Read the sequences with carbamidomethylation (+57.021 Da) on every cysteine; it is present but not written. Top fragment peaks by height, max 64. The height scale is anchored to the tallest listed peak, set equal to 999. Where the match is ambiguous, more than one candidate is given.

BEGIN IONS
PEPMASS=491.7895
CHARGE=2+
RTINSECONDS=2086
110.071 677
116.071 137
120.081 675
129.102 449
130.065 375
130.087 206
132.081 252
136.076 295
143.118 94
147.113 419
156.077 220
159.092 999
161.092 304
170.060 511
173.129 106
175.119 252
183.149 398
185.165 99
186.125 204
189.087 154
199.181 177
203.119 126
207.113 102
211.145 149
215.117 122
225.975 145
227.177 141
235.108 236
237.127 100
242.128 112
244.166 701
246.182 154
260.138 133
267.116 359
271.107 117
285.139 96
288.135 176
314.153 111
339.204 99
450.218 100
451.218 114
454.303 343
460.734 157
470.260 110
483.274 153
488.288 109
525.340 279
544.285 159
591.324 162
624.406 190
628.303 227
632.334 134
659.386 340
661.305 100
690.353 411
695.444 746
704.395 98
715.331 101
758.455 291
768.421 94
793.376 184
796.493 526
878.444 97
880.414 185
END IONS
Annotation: 159.092 is immonium W, 695.444 is y7, 244.166 is y2, 796.493 is y8, 129.102 is y1-H2O, 147.113 is y1, 454.303 is y4, 525.340 is y5, 130.087 is y1-NH3, 624.406 is y6, 288.135 is b2, 483.274 is p-NH3²⁺, 260.138 is a2, 339.204 is int(AVAP)
Assignment: WTAVAPLPK (0.99)
Modifications: none | Molecular formula: C48H75N11O11 | Calculated mass: 981.5648 Da | Matched intensity: 35% | Bond coverage: 7 of 8 | Protein match: Kelch repeat and BTB domain containing 11 (KBTBD11, A0A8D3CPR1) | Position in protein: 292-300 | Species: Scophthalmus maximus | Residues whose order the peaks leave open: P6-L7

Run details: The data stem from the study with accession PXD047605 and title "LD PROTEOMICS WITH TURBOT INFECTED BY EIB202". Biological source: Scophthalmus maximus. The sample: material: liver lipid droplets; time: 48 hours post-injection; treatment: PBS injection (control). Proteins were proteolysed with trypsin. These are HCD spectra acquired on Q Exactive HF.